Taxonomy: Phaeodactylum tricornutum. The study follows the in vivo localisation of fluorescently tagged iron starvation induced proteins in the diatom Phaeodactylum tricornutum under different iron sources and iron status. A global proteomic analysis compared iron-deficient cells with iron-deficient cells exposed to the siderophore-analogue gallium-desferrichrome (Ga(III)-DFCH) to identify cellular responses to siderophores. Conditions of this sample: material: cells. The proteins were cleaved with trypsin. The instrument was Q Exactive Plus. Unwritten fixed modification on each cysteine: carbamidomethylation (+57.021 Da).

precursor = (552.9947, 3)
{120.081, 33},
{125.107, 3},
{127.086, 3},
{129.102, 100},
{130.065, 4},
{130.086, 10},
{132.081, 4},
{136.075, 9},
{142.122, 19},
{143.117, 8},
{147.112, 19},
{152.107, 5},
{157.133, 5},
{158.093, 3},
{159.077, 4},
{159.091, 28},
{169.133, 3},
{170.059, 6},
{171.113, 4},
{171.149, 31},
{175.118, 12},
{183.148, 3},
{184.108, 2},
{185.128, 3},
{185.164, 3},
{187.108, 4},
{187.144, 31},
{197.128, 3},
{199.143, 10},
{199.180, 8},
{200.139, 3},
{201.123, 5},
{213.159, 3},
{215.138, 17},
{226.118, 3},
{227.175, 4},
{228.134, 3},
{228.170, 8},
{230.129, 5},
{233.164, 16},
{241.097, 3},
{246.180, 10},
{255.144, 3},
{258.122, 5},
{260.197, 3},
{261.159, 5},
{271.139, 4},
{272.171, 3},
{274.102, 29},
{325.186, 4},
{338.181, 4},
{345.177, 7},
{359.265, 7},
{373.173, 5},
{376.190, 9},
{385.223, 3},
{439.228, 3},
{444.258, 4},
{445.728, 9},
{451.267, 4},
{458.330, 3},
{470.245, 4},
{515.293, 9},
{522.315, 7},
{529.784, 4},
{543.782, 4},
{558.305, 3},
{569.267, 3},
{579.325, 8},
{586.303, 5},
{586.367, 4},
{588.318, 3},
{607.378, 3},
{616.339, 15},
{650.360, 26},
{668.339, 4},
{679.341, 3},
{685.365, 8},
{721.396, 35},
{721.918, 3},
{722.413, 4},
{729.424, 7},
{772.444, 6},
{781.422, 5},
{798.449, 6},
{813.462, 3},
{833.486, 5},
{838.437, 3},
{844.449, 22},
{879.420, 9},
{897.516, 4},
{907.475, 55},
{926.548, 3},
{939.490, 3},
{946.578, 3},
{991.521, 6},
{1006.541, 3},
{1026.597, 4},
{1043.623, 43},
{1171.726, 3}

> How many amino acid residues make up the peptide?
It contains 15 residues.

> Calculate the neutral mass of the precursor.
That works out to 1655.962 Da: (m/z − 1.00728) × 3.

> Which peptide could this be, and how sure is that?
ITGDVKPLNNFVLVK [99%]

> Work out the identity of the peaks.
{"y1-H2O": 129.10, "y9": 1043.62, "Imm-F": 120.08, "a2": 187.14, "int TGD": 274.10, "y1": 147.11, "b2": 215.14, "y1-NH3": 130.09, "y2": 246.18, "y2-H2O": 228.17, "int PLNNFV": 685.37, "y3": 359.27, "y9++": 522.32, "y14++": 772.44, "int TGDV": 373.17, "y7": 833.49, "y10++": 586.37, "y9-NH3": 1026.60, "int PLN": 325.19, "y13++ 13C": 722.41, "b2-H2O": 197.13, "y13++": 721.92, "int PLNN": 439.23, "y10": 1171.73, "y4": 458.33, "y8": 946.58}
Probably co-isolated: IFDLTAATPR/2 at m/z 552.81, with y1 175.12, b2 261.16, y2 272.17, y4 444.26, y5 515.29, y6 616.34, y7 729.42, y8 844.45, y9 991.52